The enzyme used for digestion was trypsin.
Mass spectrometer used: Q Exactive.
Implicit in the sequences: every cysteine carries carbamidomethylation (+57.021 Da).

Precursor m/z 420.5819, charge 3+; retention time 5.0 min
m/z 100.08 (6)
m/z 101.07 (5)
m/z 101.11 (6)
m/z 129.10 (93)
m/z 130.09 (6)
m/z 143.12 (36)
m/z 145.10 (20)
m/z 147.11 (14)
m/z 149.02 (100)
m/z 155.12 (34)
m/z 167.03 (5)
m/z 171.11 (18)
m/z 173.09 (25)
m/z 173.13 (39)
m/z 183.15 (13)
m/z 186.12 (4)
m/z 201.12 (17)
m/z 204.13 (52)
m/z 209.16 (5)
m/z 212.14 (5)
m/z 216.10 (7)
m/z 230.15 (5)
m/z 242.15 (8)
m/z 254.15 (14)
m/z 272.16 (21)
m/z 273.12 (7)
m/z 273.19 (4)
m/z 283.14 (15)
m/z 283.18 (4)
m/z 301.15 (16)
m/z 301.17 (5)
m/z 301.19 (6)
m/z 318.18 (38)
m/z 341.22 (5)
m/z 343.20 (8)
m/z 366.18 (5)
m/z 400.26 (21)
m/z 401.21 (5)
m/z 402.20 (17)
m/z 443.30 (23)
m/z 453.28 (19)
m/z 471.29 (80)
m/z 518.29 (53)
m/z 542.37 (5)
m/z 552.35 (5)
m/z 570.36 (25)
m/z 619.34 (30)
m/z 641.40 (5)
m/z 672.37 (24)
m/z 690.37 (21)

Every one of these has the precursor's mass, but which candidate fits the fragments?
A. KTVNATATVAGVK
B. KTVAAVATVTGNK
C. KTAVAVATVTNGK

Option: C; peptide: KTAVAVATVTNGK.

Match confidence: high, 99%
Peak identities: 129.10 y1-H2O, 471.29 b5, 518.29 y5, 204.13 y2, 173.13 int(TV-CO), 318.18 y3, 143.12 int(AV-CO), 619.34 y6, 570.36 b6, 173.09 int(TA), 672.37 y7-H2O, 443.30 a5, 400.26 b4, 272.16 int(TAV), 690.37 y7, 145.10 int(TA-CO), 453.28 b5-H2O, 171.11 int(AV), 201.12 int(TV), 402.20 y4-NH3, 301.15 y3-NH3, 254.15 int(TAV-H2O), 147.11 y1, 242.15 int(AVA), 343.20 int(TAVA), 216.10 int(TN), 273.12 int(TNG), 130.09 y1-NH3, 301.19 b3, 101.11 a1, 552.35 b6-H2O, 641.40 b7, 401.21 y4-H2O, 212.14 b2-H2O, 542.37 a6, 301.17 y6-H2O^2, 230.15 b2, 341.22 int(AVAV), 273.19 a3, 283.18 b3-H2O, 186.12 y2-H2O